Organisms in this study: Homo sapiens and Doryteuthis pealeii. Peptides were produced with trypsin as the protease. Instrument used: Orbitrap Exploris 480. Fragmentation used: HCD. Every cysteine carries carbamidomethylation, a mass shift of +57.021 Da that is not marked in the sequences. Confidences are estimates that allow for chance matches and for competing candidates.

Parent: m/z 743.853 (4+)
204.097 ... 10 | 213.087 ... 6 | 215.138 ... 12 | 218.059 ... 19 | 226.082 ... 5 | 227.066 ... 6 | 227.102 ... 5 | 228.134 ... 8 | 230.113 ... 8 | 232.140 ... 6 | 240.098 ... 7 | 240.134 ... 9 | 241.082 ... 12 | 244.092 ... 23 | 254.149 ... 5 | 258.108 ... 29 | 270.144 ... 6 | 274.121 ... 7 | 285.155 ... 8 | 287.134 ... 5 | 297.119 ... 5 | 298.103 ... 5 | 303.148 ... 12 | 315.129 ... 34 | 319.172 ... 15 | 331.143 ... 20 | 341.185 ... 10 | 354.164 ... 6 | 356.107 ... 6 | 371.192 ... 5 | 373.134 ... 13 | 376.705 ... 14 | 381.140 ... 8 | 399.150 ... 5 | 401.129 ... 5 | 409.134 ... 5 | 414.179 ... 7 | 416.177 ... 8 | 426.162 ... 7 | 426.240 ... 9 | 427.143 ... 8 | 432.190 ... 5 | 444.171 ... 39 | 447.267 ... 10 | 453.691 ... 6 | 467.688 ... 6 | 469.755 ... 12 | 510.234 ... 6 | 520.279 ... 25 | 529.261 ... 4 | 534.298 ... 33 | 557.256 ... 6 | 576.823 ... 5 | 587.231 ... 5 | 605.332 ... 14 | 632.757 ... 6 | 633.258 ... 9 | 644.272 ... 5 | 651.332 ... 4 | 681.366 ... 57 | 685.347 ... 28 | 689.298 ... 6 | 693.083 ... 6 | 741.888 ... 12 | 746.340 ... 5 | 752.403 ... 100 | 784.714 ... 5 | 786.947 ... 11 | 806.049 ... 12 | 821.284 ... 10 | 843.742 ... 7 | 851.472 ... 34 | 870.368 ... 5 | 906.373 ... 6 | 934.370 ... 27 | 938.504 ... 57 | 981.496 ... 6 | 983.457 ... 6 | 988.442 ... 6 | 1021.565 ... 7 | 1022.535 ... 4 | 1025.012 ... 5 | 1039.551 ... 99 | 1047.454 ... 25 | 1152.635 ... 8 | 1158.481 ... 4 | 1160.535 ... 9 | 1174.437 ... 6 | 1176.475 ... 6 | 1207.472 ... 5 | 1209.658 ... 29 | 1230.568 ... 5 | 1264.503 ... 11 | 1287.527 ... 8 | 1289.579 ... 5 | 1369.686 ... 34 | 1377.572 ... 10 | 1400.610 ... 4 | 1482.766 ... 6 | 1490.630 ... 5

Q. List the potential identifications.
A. ADQEIGM[Oxidation]YSHDNIICGITSVAFSKSGR (99%)

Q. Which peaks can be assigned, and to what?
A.
internal-IT 215.138
internal-CG 218.059
internal-NI 228.134
internal-QE-CO 230.113
y2 232.140
internal-QE-H2O 240.098
internal-DQ 244.092
internal-QE 258.108
internal-IC 274.121
a3 287.134
b3-H2O 297.119
b3-NH3 298.103
b3 315.129
y3 319.172
internal-ICG 331.143
y6++ 341.185
internal-QEI 371.192
internal-DQE 373.134
y7++ 376.705
a4 416.177
b4-H2O 426.162
y8++ 426.240
b4-NH3 427.143
internal-CGIT 432.190
b4 444.171
y4 447.267
y9++ 469.755
y10++ 520.279
a5 529.261
y5 534.298
b5 557.256
y11++ 576.823
y12++ 605.332
y6 681.366
y13++ 685.347
y14++ 741.888
y7 752.403
y22+++ 806.049
y23+++ 843.742
y8 851.472
b8-H2O 906.373
y9 938.504
y18++ 981.496
y19++ 1025.012
y10 1039.551
y11 1152.635
y12 1209.658
y13 1369.686
y14 1482.766
b13 1490.630

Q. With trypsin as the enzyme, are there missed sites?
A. 1, located after K24.

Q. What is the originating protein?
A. Guanine nucleotide-binding protein subunit beta (Q6TQF6, Doryteuthis pealeii), residues 258 to 284.